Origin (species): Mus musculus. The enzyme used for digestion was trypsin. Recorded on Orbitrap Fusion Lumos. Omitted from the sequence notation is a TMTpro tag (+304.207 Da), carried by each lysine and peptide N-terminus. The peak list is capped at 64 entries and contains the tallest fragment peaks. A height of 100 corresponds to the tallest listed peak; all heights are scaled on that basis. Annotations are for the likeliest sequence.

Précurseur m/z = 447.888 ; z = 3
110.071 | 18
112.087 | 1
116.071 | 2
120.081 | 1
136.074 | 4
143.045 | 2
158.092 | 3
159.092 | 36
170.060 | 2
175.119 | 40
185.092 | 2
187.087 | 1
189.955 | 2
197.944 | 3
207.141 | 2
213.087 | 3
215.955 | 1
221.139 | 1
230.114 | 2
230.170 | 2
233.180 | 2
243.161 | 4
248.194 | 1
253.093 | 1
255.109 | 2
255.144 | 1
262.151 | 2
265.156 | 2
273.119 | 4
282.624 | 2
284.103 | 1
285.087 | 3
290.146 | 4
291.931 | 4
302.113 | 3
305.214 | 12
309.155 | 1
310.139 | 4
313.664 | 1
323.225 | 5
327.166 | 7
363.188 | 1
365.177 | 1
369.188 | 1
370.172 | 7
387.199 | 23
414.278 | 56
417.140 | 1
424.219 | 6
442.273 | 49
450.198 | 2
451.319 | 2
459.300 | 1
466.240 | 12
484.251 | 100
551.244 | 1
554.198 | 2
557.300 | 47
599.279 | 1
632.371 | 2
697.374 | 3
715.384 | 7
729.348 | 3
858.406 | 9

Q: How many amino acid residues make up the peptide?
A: The peptide has 8 residues.

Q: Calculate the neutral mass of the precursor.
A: 1340.642 Da, obtained as 3 × (m/z − 1.00728).

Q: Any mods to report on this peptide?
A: No reportable modification.

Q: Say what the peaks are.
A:
mz,ion
110.07,imm H
112.09,imm R-NH3
158.09,y1-NH3+
159.09,imm W
175.12,y1+
185.09,internal-DP-CO
213.09,internal-DP
273.12,y2-NH3+
290.15,y2+
302.11,internal-DW
305.21,cleaved tag
310.14,internal-DPP
363.19,b3-H2O++
369.19,y3-H2O+
370.17,y3-NH3+
387.20,y3+
414.28,a1+
417.14,internal-DWD
442.27,b1+
466.24,y4-H2O+
484.25,y4+
557.30,b2+
599.28,y5+
715.38,a3+
858.41,b4+

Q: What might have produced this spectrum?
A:
  HDWDPPDR	near certain, 99%

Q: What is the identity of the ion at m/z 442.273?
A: The m/z 442.273 peak is b1+, meaning the first residue (H), charge 1+.

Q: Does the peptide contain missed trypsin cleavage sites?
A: No missed cleavages.